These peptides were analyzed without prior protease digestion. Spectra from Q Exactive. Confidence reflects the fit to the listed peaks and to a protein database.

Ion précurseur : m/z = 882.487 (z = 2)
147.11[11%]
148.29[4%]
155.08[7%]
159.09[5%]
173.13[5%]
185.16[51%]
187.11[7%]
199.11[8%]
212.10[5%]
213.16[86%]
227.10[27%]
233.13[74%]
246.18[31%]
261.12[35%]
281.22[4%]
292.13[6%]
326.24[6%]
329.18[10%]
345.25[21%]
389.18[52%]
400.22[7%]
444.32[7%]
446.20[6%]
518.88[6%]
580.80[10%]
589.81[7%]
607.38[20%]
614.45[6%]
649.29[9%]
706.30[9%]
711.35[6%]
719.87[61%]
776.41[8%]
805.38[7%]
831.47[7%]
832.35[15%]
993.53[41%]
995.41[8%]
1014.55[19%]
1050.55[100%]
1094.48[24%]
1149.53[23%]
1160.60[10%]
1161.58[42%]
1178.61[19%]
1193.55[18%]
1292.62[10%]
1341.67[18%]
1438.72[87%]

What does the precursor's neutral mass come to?
1762.959 Da, from (m/z − 1.00728) × 2.

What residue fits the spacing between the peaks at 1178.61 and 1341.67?
Observed 163.06, residue mass 163.06, matched to tyrosine (Y).

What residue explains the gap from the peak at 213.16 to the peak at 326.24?
Difference 113.08, in line with leucine or isoleucine (L/I) (residue mass 113.08).

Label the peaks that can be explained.
147.11	y1 +K
246.18	y2 +V
345.25	y3 +V
444.32	y4 +V
607.38	y5 +Y
993.53	y9
1050.55	y10 +G
1178.61	y11 +Q
589.81	y11(2+)
1341.67	y12 +Y
1438.72	y13 +P
719.87	y13(2+)
776.41	y14(2+) +I
213.16	b2 +VL
326.24	b3 +I
1160.60	y11-H2O
1161.58	y11-NH3
580.80	y11-H2O(2+)
711.35	y13-NH3(2+)
185.16	a2
155.08	GP internal
233.13	PY-CO internal
261.12	PY internal
292.13	YQ internal
389.18	PYQ internal
446.20	PYQG internal
649.29	PSSDYV internal

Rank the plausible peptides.
#1 VLIPYQGPSSDYVVVK (99%)

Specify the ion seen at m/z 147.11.
The ion at m/z 147.11 is y1, corresponding to the last residue (K), charge 1+.